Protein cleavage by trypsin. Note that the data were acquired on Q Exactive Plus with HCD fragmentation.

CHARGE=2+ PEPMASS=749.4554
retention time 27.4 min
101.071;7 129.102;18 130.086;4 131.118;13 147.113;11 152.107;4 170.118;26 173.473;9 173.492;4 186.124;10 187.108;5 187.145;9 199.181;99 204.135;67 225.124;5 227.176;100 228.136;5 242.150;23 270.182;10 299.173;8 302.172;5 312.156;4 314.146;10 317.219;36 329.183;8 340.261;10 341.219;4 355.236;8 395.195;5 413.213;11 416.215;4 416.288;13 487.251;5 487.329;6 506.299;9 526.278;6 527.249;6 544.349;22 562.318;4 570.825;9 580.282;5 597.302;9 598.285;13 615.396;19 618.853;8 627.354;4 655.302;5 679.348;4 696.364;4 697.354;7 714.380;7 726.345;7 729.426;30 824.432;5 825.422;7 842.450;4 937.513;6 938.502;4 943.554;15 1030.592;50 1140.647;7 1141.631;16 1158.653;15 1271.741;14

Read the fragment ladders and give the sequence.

The neutral mass calculated from the precursor m/z 749.4554 and charge 2+ is 1496.896 Da.

Take water plus a proton (19.018) as the start and read the y series from the C-terminus:
y1 147.113: +128.095 = K
y2 204.135: +57.022 = G
y3 317.219: +113.084 = L/I
y4 416.288: +99.069 = V
y5 487.329: +71.041 = A
y6 544.349: +57.020 = G
y8 729.426: +185.077 = a gap that could be A + N, or G + Q
y? 943.554: +214.128 = a gap that could be L/I + T
y? 1030.592: +87.038 = S
y? 1158.653: +128.061 = Q
y? 1271.741: +113.088 = L/I
Step from the final y ion to the whole peptide (MH+): 226.16 = possibly L/I + L/I

Stepping through the b ions from the N-terminus, beginning from a proton (1.007):
b2 227.176: +226.169 = possibly L/I + L/I
b3 340.261: +113.085 = L/I

From these steps alone: <gap 226.169>LQS<gap 214.128><gap 185.077>GAVLGK. L stands for leucine or isoleucine, which have the same mass.

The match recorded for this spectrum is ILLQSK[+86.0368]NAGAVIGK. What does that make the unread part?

The gap of 226.169 is IL, calculated 226.168.
The gap of 214.128 is K[+86.0368], calculated 214.132.
The gap of 185.077 is NA, calculated 185.080.
Whole peptide: calculated 1496.893 Da, measured 1496.896.

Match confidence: 90%
Assigned peaks:
| m/z | ion |
|---|---|
| 147.113 | y1 +K |
| 204.135 | y2 +G |
| 317.219 | y3 +I |
| 416.288 | y4 +V |
| 487.329 | y5 +A |
| 544.349 | y6 +G |
| 729.426 | y8 +NA |
| 943.554 | y9 +K[+86.0368] |
| 1030.592 | y10 +S |
| 1158.653 | y11 +Q |
| 1271.741 | y12 +L |
| 227.176 | b2 +IL |
| 340.261 | b3 +L |
| 506.299 | b9++ |
| 129.102 | y1-H2O |
| 130.086 | y1-NH3 |
| 186.124 | y2-H2O |
| 187.108 | y2-NH3 |
| 1140.647 | y11-H2O |
| 1141.631 | y11-NH3 |
| 570.825 | y11-H2O++ |
| 199.181 | a2 |
| 228.136 | int(GAV) |
| 242.150 | int(LQ) |
| 270.182 | int(VIG) |
| 299.173 | int(AGAV) |
| 302.172 | int(SK[+86.0368]) |
| 314.146 | int(NAGA) |
| 329.183 | int(K[+86.0368]N) |
| 341.219 | int(GAVI) |
| 355.236 | int(LLQ) |
| 416.215 | int(SK[+86.0368]N) |
| 487.251 | int(SK[+86.0368]NA) |
| 101.071 | immonium Q |